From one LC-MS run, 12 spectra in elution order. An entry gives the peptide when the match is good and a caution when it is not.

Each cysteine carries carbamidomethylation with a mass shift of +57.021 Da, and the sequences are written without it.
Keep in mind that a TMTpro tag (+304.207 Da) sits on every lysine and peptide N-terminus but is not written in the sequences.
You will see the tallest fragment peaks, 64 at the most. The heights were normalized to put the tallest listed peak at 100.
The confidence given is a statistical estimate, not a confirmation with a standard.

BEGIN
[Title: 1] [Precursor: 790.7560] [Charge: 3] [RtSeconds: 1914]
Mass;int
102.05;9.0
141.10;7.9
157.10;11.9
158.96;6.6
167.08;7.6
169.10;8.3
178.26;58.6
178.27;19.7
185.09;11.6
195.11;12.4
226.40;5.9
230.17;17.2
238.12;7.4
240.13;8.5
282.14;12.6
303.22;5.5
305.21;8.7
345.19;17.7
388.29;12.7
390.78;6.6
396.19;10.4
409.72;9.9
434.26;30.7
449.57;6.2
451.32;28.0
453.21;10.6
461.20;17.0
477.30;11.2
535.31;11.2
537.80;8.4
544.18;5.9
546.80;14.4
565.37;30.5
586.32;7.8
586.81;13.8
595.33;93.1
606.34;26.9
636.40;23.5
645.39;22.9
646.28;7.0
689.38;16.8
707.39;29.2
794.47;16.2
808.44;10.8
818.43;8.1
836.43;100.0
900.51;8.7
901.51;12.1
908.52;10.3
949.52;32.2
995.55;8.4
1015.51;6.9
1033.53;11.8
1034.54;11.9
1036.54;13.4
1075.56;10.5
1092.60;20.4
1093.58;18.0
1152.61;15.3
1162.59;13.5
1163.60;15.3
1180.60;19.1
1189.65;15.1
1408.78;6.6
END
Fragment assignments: [(836.43, "b5"), (595.33, "y9²⁺"), (949.52, "b6"), (434.26, "b1"), (565.37, "y2"), (707.39, "b4"), (451.32, "y1"), (606.34, "b3"), (636.40, "y3"), (1092.60, "y8"), (1180.60, "b9"), (1093.58, "b8"), (689.38, "b4-H2O"), (794.47, "y5"), (1152.61, "a9"), (1163.60, "b9-H2O M+1"), (1189.65, "y9"), (546.80, "y8²⁺"), (586.81, "y9-NH3²⁺"), (1162.59, "b9-H2O"), (282.14, "int(SPP)"), (195.11, "int(PP)"), (157.10, "int(SP-CO)"), (185.09, "int(SP)"), (535.31, "b2"), (808.44, "a5"), (453.21, "int(PPSNG)"), (1075.56, "b8-H2O"), (396.19, "int(PPSN)"), (908.52, "y6"), (102.05, "imm E"), (305.21, "cleaved tag"), (537.80, "y8-H2O²⁺"), (995.55, "y7"), (818.43, "b5-H2O"), (586.32, "y9-H2O²⁺"), (167.08, "int(SP-H2O)")]
Best match: ETATELSGSPPSNGTANK isolated at M+1
Confidence in the match: almost certain
Not ruled out: none close
Mods: only the fixed ones
Formula: C87[13C]14H167N23[15N]4O37

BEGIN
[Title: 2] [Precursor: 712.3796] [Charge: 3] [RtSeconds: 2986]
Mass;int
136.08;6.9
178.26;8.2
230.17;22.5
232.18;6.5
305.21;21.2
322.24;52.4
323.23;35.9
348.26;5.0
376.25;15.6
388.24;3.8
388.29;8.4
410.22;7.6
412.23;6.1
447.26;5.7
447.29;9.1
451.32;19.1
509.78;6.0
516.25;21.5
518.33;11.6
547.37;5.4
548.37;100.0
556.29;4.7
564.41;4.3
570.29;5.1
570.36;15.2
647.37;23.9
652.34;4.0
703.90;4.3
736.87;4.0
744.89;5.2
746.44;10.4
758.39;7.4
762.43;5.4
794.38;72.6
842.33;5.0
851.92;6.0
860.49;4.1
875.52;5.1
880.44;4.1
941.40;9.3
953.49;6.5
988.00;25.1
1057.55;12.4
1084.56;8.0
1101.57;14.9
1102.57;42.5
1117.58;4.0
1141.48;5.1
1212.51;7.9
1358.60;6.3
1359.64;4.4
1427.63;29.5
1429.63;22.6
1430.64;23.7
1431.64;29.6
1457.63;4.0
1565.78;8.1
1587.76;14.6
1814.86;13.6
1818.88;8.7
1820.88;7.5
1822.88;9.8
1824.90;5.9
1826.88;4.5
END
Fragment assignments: none
Best match: not identified

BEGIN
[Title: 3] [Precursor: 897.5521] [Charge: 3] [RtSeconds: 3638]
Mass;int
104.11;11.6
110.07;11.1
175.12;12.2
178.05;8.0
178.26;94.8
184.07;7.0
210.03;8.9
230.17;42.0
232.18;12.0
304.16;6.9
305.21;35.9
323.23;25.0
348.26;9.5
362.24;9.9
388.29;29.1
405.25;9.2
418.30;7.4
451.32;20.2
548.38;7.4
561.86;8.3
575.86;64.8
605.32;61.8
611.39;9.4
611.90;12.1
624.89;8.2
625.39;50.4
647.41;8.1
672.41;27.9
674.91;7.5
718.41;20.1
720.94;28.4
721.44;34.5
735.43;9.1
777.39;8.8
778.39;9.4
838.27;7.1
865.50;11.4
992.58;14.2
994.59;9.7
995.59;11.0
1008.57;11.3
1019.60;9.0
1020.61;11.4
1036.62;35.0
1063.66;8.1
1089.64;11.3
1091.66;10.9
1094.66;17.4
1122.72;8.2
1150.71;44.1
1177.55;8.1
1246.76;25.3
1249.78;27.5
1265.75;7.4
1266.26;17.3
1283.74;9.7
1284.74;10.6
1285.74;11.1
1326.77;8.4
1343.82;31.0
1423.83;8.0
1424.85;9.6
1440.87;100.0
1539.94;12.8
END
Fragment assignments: [(1440.87, "y10"), (575.86, "b5²⁺"), (605.32, "b3"), (625.39, "b6²⁺"), (1150.71, "b5"), (305.21, "cleaved tag"), (1036.62, "y6"), (721.44, "y10²⁺ M+1"), (1343.82, "y9"), (720.94, "y10²⁺"), (672.41, "y9²⁺"), (1249.78, "b6"), (1246.76, "y8"), (451.32, "y1"), (718.41, "b4"), (1539.94, "y11"), (1020.61, "y6-NH3 M+1"), (362.24, "b1"), (405.25, "int(PPPL)"), (1019.60, "y6-NH3"), (1122.72, "a5"), (647.41, "y3-NH3")]
Best match: GQDIKVPPPLPQFGRK isolated at M+1
Confidence in the match: almost certain
Not ruled out: none close
Mods: only the fixed ones
Formula: C106[13C]21H208N26[15N]6O30
Organism: Mus musculus

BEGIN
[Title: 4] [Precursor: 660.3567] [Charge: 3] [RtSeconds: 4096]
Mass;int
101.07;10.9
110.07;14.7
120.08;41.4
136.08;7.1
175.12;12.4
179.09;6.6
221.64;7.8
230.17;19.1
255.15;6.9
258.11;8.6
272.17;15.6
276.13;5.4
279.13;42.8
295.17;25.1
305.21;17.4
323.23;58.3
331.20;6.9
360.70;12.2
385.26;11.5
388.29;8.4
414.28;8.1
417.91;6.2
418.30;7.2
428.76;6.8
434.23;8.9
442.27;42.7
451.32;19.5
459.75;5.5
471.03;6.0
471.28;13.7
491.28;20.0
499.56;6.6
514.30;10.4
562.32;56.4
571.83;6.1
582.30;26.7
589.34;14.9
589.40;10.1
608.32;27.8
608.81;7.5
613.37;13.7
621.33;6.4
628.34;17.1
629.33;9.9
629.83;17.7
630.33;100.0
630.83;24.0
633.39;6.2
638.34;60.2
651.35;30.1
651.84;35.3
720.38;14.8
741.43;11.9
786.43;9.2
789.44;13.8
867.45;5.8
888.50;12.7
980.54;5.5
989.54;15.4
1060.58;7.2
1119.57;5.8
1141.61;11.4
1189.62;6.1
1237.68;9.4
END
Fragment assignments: [(562.32, "b3"), (120.08, "imm F"), (491.28, "b2"), (305.21, "cleaved tag"), (272.17, "y2"), (989.54, "precursor²⁺"), (789.44, "b5"), (613.37, "y5"), (888.50, "y7"), (175.12, "y1"), (741.43, "y6"), (385.26, "y3"), (101.07, "imm Q"), (514.30, "y4"), (1060.58, "y9"), (255.15, "y2-NH3"), (1189.62, "y10")]
Best match: ADAVQEATFQVELPR isolated at M+1
Confidence in the match: almost certain
Not ruled out: none close
Mods: only the fixed ones
Formula: C81[13C]7H141N21[15N]2O28
Organism: Mus musculus

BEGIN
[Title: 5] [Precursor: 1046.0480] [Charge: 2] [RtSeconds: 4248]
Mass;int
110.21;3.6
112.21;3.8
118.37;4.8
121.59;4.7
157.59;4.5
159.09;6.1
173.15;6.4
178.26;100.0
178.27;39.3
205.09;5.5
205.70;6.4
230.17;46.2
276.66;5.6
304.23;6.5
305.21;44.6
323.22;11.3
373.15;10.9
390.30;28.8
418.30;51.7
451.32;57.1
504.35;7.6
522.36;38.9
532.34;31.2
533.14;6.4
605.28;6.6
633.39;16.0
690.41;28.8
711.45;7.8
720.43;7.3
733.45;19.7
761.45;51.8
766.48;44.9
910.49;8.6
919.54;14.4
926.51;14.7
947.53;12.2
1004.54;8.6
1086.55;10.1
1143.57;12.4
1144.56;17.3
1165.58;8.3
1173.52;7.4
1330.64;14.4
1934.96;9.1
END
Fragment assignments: [(451.32, "y1"), (761.45, "b5"), (418.30, "b1"), (766.48, "y4"), (305.21, "cleaved tag"), (522.36, "y2"), (532.34, "b2"), (690.41, "b4"), (390.30, "a1"), (733.45, "a5"), (1144.56, "y7 M+1"), (633.39, "b3"), (926.51, "y5"), (919.54, "a6"), (1143.57, "y7"), (947.53, "b6"), (1086.55, "y6"), (1004.54, "b7"), (504.35, "a2"), (159.09, "imm W")]
Best match: LNTGAWGCCPFAK isolated at M+1
Confidence in the match: almost certain
Not ruled out: none close
Mods: only the fixed ones
Formula: C81[13C]14H146N20[15N]4O24S2
Organism: Mus musculus

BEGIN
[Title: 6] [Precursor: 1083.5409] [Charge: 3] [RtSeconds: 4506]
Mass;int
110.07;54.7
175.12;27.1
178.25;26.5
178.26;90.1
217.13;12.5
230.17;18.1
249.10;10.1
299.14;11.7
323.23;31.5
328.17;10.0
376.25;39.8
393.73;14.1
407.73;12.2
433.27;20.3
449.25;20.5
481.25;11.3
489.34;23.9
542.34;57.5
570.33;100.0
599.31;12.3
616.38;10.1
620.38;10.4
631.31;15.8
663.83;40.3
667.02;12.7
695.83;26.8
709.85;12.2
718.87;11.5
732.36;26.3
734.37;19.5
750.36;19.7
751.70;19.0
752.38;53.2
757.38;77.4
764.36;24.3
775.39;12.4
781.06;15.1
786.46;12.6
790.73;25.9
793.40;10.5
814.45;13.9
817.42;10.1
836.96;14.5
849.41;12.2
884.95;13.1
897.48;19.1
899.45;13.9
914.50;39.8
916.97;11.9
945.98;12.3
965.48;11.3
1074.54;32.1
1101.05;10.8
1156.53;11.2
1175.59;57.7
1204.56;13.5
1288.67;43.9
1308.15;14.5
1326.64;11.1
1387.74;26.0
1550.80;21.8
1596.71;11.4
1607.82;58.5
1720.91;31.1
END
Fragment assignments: [(570.33, "b3"), (1607.82, "y15"), (1175.59, "y11"), (542.34, "a3"), (110.07, "imm H"), (1288.67, "y12"), (376.25, "b1"), (914.50, "y9"), (1074.54, "y10"), (1720.91, "y16"), (175.12, "y1"), (695.83, "b9²⁺"), (1387.74, "y13"), (764.36, "b10²⁺"), (1550.80, "y14"), (433.27, "b2"), (897.48, "y9-NH3"), (631.31, "b8²⁺"), (814.45, "b5"), (786.46, "a5"), (849.41, "b12²⁺"), (407.73, "b5²⁺"), (299.14, "int(PSN)"), (481.25, "b6²⁺"), (616.38, "y6")]
Best match: AGHPFM[+15.9949]WNEHLGYVLTCPSNLGTGLR isolated at M+1
Confidence in the match: highly likely
Not ruled out: none close
Mods: oxidation on M6
Formula: C139[13C]7H220N38[15N]2O40S2
Organism: Mus musculus

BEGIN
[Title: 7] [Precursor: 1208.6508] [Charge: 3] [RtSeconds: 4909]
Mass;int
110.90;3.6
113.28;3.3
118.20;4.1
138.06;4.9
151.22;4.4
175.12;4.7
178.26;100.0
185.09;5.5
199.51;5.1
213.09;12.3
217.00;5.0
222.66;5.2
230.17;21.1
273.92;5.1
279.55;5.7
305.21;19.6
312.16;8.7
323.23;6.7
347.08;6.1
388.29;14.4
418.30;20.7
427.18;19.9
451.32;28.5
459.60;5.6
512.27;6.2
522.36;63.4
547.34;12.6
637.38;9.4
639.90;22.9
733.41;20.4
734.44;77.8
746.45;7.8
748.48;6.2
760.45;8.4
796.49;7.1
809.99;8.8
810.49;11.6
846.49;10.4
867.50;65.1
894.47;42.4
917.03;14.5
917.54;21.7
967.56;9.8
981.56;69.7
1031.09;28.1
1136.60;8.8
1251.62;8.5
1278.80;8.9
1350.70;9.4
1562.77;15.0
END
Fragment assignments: [(734.44, "y4"), (981.56, "b13²⁺"), (867.50, "b11²⁺"), (522.36, "y2"), (894.47, "y5"), (451.32, "y1"), (1031.09, "b14²⁺"), (639.90, "b6²⁺"), (917.54, "b12²⁺ M+1"), (418.30, "b1"), (733.41, "b4"), (427.18, "int(PDVD)"), (305.21, "cleaved tag"), (1562.77, "y11"), (917.03, "b12²⁺"), (547.34, "b2"), (213.09, "int(PD)"), (810.49, "b10²⁺ M+1"), (846.49, "b5"), (637.38, "y3"), (1350.70, "y9"), (1278.80, "b6"), (1136.60, "y7"), (809.99, "b10²⁺"), (312.16, "int(VPD)"), (1251.62, "y8"), (760.45, "b9²⁺"), (185.09, "int(PS)")]
Best match: LEGELKGPSVDVEVPDVDLECPDAK isolated at M+1
Confidence in the match: almost certain
Not ruled out: none close
Mods: only the fixed ones
Formula: C140[13C]21H263N31[15N]6O53S
Organism: Mus musculus

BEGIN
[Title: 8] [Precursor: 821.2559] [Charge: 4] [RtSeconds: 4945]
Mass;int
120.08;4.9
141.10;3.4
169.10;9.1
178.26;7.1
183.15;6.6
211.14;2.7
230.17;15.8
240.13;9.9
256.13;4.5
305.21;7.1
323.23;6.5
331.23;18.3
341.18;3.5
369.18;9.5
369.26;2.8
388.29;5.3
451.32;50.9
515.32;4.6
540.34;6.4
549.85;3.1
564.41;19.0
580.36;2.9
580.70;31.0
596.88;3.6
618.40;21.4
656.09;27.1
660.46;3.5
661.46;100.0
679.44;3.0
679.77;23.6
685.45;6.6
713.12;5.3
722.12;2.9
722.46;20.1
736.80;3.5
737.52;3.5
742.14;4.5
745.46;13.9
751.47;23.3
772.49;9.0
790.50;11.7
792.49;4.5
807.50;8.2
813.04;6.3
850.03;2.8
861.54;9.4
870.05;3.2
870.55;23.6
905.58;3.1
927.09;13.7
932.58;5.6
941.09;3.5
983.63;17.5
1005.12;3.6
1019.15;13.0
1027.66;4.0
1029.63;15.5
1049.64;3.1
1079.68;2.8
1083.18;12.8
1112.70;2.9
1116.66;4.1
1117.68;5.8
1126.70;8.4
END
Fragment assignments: [(661.46, "y3"), (451.32, "y1"), (580.70, "b7³⁺"), (656.09, "b9³⁺"), (870.55, "b7²⁺"), (679.77, "b10³⁺"), (751.47, "b12³⁺"), (618.40, "b8³⁺"), (722.46, "b11³⁺"), (564.41, "y2"), (331.23, "y3²⁺"), (983.63, "b9²⁺"), (1029.63, "y7"), (927.09, "b8²⁺"), (1019.15, "b10²⁺"), (1083.18, "b11²⁺"), (790.50, "y4"), (240.13, "int(PAA)"), (369.18, "int(PAAE)"), (861.54, "y5"), (169.10, "int(PA)"), (772.49, "y4-H2O"), (1126.70, "b12²⁺"), (807.50, "b14³⁺"), (305.21, "cleaved tag"), (183.15, "int(PL-CO)"), (540.34, "b4²⁺"), (813.04, "b6²⁺"), (1117.68, "b12-H2O²⁺"), (932.58, "y6"), (515.32, "y7²⁺"), (256.13, "int(SPA)"), (1116.66, "y8"), (596.88, "b5²⁺"), (737.52, "b1"), (141.10, "int(PA-CO)"), (369.26, "b1²⁺"), (1079.68, "b4"), (211.14, "int(PL)")]
Best match: KVNEIKDILAQSPAAEPLK isolated at M+1
Confidence in the match: almost certain
Not ruled out: none close
Mods: only the fixed ones
Formula: C124[13C]28H258N28[15N]8O41
Organism: Mus musculus

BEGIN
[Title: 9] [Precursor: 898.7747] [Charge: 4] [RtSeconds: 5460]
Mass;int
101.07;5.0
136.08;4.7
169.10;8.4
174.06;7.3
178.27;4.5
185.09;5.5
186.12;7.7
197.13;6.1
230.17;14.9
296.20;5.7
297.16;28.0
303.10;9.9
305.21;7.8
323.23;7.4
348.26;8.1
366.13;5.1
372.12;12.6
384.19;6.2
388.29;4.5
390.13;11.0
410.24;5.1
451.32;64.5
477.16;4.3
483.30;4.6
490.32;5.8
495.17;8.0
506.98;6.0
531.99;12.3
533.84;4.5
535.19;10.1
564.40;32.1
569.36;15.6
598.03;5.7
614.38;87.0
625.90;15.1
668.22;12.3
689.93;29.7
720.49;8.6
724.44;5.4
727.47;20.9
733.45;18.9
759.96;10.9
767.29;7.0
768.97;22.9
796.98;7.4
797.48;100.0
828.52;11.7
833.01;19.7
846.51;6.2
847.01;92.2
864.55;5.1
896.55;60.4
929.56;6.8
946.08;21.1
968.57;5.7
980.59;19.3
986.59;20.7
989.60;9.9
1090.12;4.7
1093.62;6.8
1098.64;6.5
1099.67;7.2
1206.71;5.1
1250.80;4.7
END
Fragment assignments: [(797.48, "b10²⁺"), (847.01, "b11²⁺"), (614.38, "y2"), (451.32, "y1"), (896.55, "b12²⁺"), (689.93, "b7²⁺"), (297.16, "int(PAQ)"), (768.97, "b9²⁺"), (946.08, "b13²⁺"), (727.47, "y3"), (986.59, "y6"), (980.59, "b14-H2O²⁺"), (733.45, "b8²⁺"), (569.36, "b5²⁺"), (625.90, "b6²⁺"), (828.52, "y4"), (759.96, "b9-H2O²⁺"), (989.60, "b14²⁺"), (169.10, "int(PA)"), (305.21, "cleaved tag"), (1099.67, "y7"), (929.56, "y5"), (1098.64, "b16²⁺"), (384.19, "int(SPAQ)"), (490.32, "b3²⁺"), (968.57, "y6-H2O"), (185.09, "int(SP)"), (724.44, "b8-H2O²⁺"), (410.24, "int(PAQL)"), (101.07, "imm Q"), (1250.80, "b6"), (1090.12, "b16-NH3²⁺"), (136.08, "imm Y"), (533.84, "b4²⁺")]
Best match: EKISALQSAGVVVSMSPAQLGTTIYK isolated at M+1
Confidence in the match: almost certain
Not ruled out: none close
Mods: only the fixed ones
Formula: C142[13C]21H275N33[15N]6O47S
Organism: Mus musculus

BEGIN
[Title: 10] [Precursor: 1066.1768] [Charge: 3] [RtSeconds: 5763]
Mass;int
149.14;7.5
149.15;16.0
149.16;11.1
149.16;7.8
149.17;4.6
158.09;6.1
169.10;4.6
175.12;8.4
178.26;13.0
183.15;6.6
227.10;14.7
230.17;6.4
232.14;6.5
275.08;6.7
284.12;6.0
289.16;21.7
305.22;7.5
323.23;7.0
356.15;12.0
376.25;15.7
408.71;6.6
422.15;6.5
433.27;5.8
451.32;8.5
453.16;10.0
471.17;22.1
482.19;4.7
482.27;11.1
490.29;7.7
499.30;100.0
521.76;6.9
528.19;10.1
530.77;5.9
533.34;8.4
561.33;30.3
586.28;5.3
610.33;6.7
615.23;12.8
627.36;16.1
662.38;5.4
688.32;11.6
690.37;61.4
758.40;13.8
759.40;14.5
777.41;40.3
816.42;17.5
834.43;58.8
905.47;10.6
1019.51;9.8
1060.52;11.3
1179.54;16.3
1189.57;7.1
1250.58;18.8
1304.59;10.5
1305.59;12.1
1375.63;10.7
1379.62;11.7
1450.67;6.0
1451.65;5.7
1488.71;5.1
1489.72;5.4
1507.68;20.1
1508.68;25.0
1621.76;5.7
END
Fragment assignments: [(499.30, "y5"), (690.37, "b5"), (834.43, "b7"), (777.41, "b6"), (561.33, "b4"), (1508.68, "y14 M+1"), (471.17, "int(PEED)"), (289.16, "y3"), (1507.68, "y14"), (1250.58, "y11"), (816.42, "b7-H2O"), (1179.54, "y10"), (627.36, "y6"), (376.25, "b1"), (227.10, "int(PE)"), (759.40, "b6-H2O"), (758.40, "y7"), (1305.59, "b11 M+1"), (356.15, "int(PEE)"), (1379.62, "y12"), (1060.52, "b9"), (482.27, "y5-NH3"), (1375.63, "b12"), (905.47, "y8"), (1304.59, "b11"), (1019.51, "y9"), (533.34, "a4"), (175.12, "y1"), (490.29, "b3"), (305.22, "cleaved tag"), (1189.57, "b10"), (275.08, "int(CN)"), (610.33, "y6-NH3"), (422.15, "int(CNF)"), (232.14, "y2"), (158.09, "y1-NH3"), (284.12, "int(GPE)"), (1450.67, "y13"), (433.27, "b2"), (1489.72, "b13 M+1"), (662.38, "a5"), (1488.71, "b13")]
Best match: AGGAESGPEEDALSLGAEACNFMQPLGGR isolated at M+1
Confidence in the match: almost certain
Not ruled out: none close
Mods: only the fixed ones
Formula: C127[13C]7H212N36[15N]2O48S2
Organism: Mus musculus

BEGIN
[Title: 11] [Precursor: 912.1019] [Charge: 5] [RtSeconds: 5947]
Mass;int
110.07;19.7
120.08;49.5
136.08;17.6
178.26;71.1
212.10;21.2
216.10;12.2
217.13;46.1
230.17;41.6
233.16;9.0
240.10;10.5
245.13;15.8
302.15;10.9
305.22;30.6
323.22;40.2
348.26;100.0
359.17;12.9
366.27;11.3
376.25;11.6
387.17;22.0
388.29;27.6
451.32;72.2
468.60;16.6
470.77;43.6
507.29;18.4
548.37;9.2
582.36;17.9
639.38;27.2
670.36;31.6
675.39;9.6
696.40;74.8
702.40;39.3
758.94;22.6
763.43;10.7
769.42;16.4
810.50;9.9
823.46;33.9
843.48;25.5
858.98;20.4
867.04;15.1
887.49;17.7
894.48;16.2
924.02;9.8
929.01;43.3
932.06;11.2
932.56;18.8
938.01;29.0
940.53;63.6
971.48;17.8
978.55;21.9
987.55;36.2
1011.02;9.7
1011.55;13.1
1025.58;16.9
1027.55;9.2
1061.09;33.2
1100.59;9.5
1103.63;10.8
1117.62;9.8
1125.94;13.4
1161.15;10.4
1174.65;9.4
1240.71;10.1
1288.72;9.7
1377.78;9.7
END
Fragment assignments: [(348.26, "a1"), (696.40, "y4"), (451.32, "y1"), (940.53, "y6"), (120.08, "imm F"), (217.13, "int(PF-CO)"), (470.77, "y6²⁺"), (929.01, "b12-H2O²⁺"), (702.40, "b7²⁺"), (987.55, "b13²⁺"), (823.46, "b9²⁺"), (1061.09, "b14²⁺"), (670.36, "b3"), (305.22, "cleaved tag"), (938.01, "b12²⁺"), (639.38, "y3"), (843.48, "y5"), (758.94, "b8²⁺"), (978.55, "b13-H2O²⁺"), (858.98, "b10²⁺"), (507.29, "b2"), (582.36, "y2"), (971.48, "b6"), (887.49, "b11²⁺"), (136.08, "imm Y"), (769.42, "b4"), (245.13, "int(PF)"), (359.17, "int(PFGG)"), (216.10, "int(NT)"), (376.25, "b1"), (302.15, "int(PFG)"), (763.43, "int(NKTD)"), (1117.62, "b15²⁺"), (1174.65, "b16²⁺")]
Best match: AMYVSDKLEAGTVFINTYNKTDVAAPFGGMK isolated at M+1
Confidence in the match: highly likely
Not ruled out: AMYVSDKLEAGTVFINTYN[+0.9840]KTDVAAPFGGMK, less likely
The extra dalton could be deamidation or an isotope peak.
Mods: only the fixed ones
Formula: C182[13C]28H332N40[15N]8O58S2
Organism: Mus musculus

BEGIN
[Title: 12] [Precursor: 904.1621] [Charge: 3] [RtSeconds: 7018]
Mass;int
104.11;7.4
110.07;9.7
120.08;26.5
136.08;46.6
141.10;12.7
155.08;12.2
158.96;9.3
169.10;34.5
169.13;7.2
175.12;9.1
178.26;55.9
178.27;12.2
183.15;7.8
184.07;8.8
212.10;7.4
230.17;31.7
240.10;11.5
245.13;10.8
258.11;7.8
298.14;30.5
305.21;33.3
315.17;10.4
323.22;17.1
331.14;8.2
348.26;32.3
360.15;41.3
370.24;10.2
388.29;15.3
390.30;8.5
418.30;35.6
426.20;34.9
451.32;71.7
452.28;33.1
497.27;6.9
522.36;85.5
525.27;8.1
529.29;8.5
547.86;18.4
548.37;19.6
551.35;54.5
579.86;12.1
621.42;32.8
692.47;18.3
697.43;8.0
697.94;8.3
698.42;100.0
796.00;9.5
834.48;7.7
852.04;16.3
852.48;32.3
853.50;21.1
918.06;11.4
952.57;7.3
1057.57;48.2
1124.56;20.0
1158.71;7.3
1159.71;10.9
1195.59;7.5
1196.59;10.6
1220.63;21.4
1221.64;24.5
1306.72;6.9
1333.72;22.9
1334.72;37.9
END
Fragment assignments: [(698.42, "b3"), (522.36, "y2"), (451.32, "y1"), (551.35, "b2"), (1057.57, "b6"), (136.08, "imm Y"), (360.15, "int(PFD)"), (1334.72, "b8 M+1"), (426.20, "int(PAEQ)"), (169.10, "int(PA)"), (305.21, "cleaved tag"), (452.28, "b1"), (621.42, "y3"), (298.14, "int(PAE)"), (120.08, "imm F"), (1221.64, "b7 M+1"), (1333.72, "b8"), (1220.63, "b7"), (692.47, "y4"), (141.10, "int(PA-CO)"), (240.10, "int(EQ-H2O)"), (245.13, "int(FP)"), (331.14, "int(VCA)"), (525.27, "int(PAEQV)"), (258.11, "int(EQ)")]
Best match: FVFPFDYLPAEQVCAVAK isolated at M+1
Confidence in the match: almost certain
Not ruled out: none close
Mods: only the fixed ones
Formula: C117[13C]14H195N23[15N]4O32S
Organism: Mus musculus

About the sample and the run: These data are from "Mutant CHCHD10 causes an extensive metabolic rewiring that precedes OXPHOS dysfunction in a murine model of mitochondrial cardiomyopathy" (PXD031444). The sample was sourced from Mus musculus. Experimental condition: material: heart. Proteolysis was carried out with trypsin. These are HCD spectra acquired on Orbitrap Fusion Lumos.